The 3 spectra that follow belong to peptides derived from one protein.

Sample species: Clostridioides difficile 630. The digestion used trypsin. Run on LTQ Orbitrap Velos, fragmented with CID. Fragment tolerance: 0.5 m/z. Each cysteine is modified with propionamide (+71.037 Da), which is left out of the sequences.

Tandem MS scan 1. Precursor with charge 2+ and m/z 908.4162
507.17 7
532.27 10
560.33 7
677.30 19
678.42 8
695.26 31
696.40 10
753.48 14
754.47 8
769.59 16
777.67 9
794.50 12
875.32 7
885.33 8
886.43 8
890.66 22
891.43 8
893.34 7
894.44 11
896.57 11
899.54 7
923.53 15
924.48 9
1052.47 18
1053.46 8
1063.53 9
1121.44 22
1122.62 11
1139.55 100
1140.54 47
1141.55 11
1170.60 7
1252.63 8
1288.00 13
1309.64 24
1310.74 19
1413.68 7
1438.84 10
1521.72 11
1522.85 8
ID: YDVEGISEEVYENAAK
Estimated probability: 0.99
Peak identities:
507.17 7 b4+
532.27 10 y5+
560.33 7 ?
677.30 19 b6+
678.42 8 b6+ isotope
695.26 31 y6+
696.40 10 y6+ isotope
753.48 14 ?
754.47 8 ?
769.59 16 y14++
777.67 9 ?
794.50 12 y7+
875.32 7 b8-H2O+
885.33 8 ?
886.43 8 ?
890.66 22 ?
891.43 8 ?
893.34 7 b8+
894.44 11 ?
896.57 11 ?
899.54 7 precursor-H2O++
923.53 15 y8+
924.48 9 y8+ isotope
1052.47 18 y9+
1053.46 8 y9+ isotope
1063.53 9 ?
1121.44 22 b10+
1122.62 11 b10+ isotope
1139.55 100 y10+
1140.54 47 y10+ isotope
1141.55 11 ?
1170.60 7 ?
1252.63 8 y11+
1288.00 13 ?
1309.64 24 y12+
1310.74 19 y12+ isotope
1413.68 7 b12+
1438.84 10 y13+
1521.72 11 ?
1522.85 8 ?

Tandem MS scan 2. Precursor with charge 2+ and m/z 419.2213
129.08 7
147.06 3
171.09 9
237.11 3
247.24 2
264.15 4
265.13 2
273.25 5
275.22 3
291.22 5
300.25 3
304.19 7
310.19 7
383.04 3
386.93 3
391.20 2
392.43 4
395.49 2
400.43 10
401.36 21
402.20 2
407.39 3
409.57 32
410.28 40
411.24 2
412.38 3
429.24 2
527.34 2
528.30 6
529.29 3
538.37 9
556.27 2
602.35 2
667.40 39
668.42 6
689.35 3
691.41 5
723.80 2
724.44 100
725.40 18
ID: IGEEVYK
Estimated probability: 0.99
Peak identities:
129.08 7 y1-H2O+
147.06 3 ?
171.09 9 b2+
237.11 3 ?
247.24 2 ?
264.15 4 ?
265.13 2 ?
273.25 5 ?
275.22 3 ?
291.22 5 ?
300.25 3 b3+
304.19 7 ?
310.19 7 y2+
383.04 3 ?
386.93 3 ?
391.20 2 y3-H2O+
392.43 4 ?
395.49 2 ?
400.43 10 ?
401.36 21 a4+
402.20 2 ?
407.39 3 ?
409.57 32 ?
410.28 40 precursor-H2O++
411.24 2 ?
412.38 3 ?
429.24 2 b4+
527.34 2 ?
528.30 6 b5+
529.29 3 b5+ isotope
538.37 9 y4+
556.27 2 ?
602.35 2 ?
667.40 39 y5+
668.42 6 y5+ isotope
689.35 3 ?
691.41 5 b6+
723.80 2 ?
724.44 100 y6+
725.40 18 y6+ isotope

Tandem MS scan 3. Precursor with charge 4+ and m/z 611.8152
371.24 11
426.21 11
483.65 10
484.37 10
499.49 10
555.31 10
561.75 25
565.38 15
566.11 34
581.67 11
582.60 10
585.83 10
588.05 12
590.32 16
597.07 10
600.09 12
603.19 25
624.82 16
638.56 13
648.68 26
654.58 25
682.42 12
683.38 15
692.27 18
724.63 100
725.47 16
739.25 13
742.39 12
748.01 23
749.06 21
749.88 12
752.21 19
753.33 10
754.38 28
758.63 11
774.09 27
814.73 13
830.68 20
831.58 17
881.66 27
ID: SPWLAQTNVGDIHNIAISHGEGK
Estimated probability: 0.99
Peak identities:
371.24 11 b3+
426.21 11 ?
483.65 10 ?
484.37 10 b4+
499.49 10 ?
555.31 10 b5+
561.75 25 ?
565.38 15 ?
566.11 34 ?
581.67 11 ?
582.60 10 ?
585.83 10 ?
588.05 12 ?
590.32 16 ?
597.07 10 ?
600.09 12 ?
603.19 25 ?
624.82 16 ?
638.56 13 y12++
648.68 26 ?
654.58 25 ?
682.42 12 ?
683.38 15 b6+
692.27 18 ?
724.63 100 y14++
725.47 16 ?
739.25 13 ?
742.39 12 ?
748.01 23 ?
749.06 21 ?
749.88 12 ?
752.21 19 ?
753.33 10 ?
754.38 28 ?
758.63 11 ?
774.09 27 y15++
814.73 13 ?
830.68 20 ?
831.58 17 ?
881.66 27 y17++

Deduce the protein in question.
Phosphoribosylformylglycinamidine synthase (purL, Q18CW3).

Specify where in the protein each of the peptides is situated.
YDVEGISEEVYENAAK (51-66), SPWLAQTNVGDIHNIAISHGEGK (1158-1180), IGEEVYK (1243-1249).

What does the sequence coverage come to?
The coverage comes to 46 of 1268 residues, or 4%.